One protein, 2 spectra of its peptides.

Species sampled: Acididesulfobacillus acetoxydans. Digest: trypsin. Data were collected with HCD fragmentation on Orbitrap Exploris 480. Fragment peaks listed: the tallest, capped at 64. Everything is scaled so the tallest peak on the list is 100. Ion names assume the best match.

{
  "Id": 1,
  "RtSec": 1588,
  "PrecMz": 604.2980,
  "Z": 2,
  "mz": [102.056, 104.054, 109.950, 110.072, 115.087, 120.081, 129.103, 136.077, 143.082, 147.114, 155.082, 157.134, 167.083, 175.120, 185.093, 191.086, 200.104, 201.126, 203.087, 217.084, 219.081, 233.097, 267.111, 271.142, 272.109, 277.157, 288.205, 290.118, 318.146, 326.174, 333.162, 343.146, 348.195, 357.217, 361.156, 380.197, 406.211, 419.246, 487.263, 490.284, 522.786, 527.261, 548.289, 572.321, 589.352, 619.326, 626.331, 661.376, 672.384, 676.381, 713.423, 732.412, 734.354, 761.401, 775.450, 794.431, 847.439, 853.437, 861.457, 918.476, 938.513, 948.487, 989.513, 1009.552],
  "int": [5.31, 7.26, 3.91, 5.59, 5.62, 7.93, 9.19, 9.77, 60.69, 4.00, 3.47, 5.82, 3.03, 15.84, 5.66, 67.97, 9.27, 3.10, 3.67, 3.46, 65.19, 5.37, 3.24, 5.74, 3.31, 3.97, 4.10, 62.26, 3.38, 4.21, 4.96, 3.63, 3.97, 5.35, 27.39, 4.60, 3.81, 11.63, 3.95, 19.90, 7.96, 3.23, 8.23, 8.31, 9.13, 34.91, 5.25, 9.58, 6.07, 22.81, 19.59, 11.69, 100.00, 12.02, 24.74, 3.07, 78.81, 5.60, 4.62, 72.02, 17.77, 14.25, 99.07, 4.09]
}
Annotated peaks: 734.354: y6 | 989.513: y9 | 847.439: y7 | 918.476: y8 | 191.086: a2 | 219.081: b2 | 290.118: b3 | 143.082: int(AA) | 619.326: y5 | 361.156: b4 | 490.284: y4 | 175.120: y1 | 419.246: y3 | 104.054: imm. M | 115.087: int(AA-28) | 102.056: imm. E | 333.162: a4 | 288.205: y2 | 203.087: int(MA) | 343.146: b4-18 | 272.109: b3-18
Match: SMAAIDEAMLR, probability 0.99
Likely also present: AGAAYVSPFLGR/2 at m/z 604.83, with 200.104: b3 | 271.142: b4 | 589.352: y5 | 676.381: y6 | 775.450: y7 | 938.513: y8 | 1009.552: y9

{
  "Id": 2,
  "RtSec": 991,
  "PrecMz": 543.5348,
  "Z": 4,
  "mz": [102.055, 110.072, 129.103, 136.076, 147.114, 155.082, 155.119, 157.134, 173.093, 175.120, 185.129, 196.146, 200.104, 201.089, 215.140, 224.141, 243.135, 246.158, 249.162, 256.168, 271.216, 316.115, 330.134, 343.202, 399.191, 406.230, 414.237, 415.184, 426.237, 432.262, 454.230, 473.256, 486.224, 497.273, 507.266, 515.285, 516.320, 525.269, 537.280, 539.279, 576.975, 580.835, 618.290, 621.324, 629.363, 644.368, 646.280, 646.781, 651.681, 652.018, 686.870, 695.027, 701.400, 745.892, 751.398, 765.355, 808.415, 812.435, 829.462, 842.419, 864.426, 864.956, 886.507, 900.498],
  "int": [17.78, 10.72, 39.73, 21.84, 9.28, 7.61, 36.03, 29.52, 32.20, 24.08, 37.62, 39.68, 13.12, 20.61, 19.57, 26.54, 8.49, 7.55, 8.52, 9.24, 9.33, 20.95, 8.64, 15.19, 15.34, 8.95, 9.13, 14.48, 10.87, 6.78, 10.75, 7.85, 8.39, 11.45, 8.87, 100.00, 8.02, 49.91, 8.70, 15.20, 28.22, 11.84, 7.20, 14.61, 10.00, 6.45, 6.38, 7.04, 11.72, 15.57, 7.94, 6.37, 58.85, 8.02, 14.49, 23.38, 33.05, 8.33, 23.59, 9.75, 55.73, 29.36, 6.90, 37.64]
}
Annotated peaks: 808.415: y13^2 | 173.093: a2 | 864.956: y14^2 | 576.975: y14^3 | 175.120: y1 | 136.076: imm. Y | 201.089: b2 | 102.055: imm. E | 539.279: y13^3 | 751.398: y12^2 | 110.072: imm. H | 629.363: y10^2 | 330.134: b3 | 686.870: y11^2 | 432.262: y3
Match: AEEILNEDHYGLQKVKER, probability 0.99
Likely also present: ALAQGQVELR/2 at m/z 542.81, with 185.129: b2 | 256.168: b3 | 701.400: y6 | 829.462: y7 | 900.498: y8

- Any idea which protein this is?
  Lon protease (lon, A0A8S0WDQ5).

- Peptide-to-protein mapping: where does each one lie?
  SMAAIDEAMLR (32-42), AEEILNEDHYGLQKVKER (313-330).

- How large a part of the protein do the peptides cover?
  Coverage 4% (29/804 residues).